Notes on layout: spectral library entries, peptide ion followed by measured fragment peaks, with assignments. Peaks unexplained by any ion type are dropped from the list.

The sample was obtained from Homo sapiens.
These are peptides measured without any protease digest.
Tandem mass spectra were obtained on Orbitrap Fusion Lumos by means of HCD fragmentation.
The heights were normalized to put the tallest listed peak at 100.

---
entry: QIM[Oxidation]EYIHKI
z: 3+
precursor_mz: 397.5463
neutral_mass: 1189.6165
mz: [784.436,673.404,663.283,510.340,500.218,392.721,372.157,371.175,260.197,224.139,214.155,199.131,136.076,132.102,110.071]
rel: [12,15,14,19,32,25,23,24,59,19,10,10,100,20,65]
annotation: ["y6-18","y5","b5-18","y4","b4-18","y6-18^2","b3-17","b3-18","y2","b2-18","a2","y3^2","immonium Y","y1","immonium H"]
ID confidence: 99%

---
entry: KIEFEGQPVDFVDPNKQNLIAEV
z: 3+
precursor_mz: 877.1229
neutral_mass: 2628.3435
mz: [1504.736,1389.698,1290.628,1143.568,1100.065,1043.517,1035.002,1028.542,986.490,977.486,832.420,695.382,673.319,371.228,318.165,312.155,247.128,229.118,120.081]
rel: [45,26,21,52,61,100,21,27,37,18,85,27,23,16,16,21,15,72,41]
annotation: ["b13","b12","b11","b10","b19^2","b18^2","b18-17^2","b9","b17^2","b17-18^2","b7","internal PNKQNL","internal PVDFVD","b3","y3","internal PVD","y2","y2-18","immonium F"]
ID confidence: 99%

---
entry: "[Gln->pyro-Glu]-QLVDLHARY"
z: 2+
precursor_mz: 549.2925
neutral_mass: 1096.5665
mz: [873.460,774.390,757.366,689.363,659.362,546.279,540.289,458.754,439.219,437.233,409.220,387.699,338.182,330.185,324.192,296.197,273.643,251.150,225.123,215.102,197.129,182.081,136.076,110.071]
rel: [18,77,5,18,41,100,14,26,39,29,62,34,19,36,20,10,28,5,6,21,19,14,65,14]
annotation: ["y7","y6","y6-17","b6","y5","y4","p-18^2","b8^2","b4","y7^2","y3","y6^2","y2","y5^2","b3","a3","y4^2","internal LH","b2","internal VD","a2","y1","immonium Y","immonium H"]
ID confidence: 99%

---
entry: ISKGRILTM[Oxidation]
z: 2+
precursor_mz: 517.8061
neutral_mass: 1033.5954
mz: [921.520,903.514,869.563,857.523,851.549,834.488,768.509,740.517,706.392,655.427,642.396,508.803,485.807,461.264,452.258,429.265,417.748,409.236,385.749,267.101,216.135,203.103,201.124,173.129,166.054]
rel: [93,15,14,25,14,60,41,9,100,18,18,28,42,87,11,18,82,8,17,32,28,10,22,25,39]
annotation: ["y8","y8-18","b8","y8-64","b8-18","y7","b7","a7","y6","b6","y6-64","p-18^2","p-64^2","y8^2","y8-18^2","y8-64^2","y7^2","y7-17^2","y7-64^2","y2","internal SK","y2-64","b2","a2","y1"]
ID confidence: 99%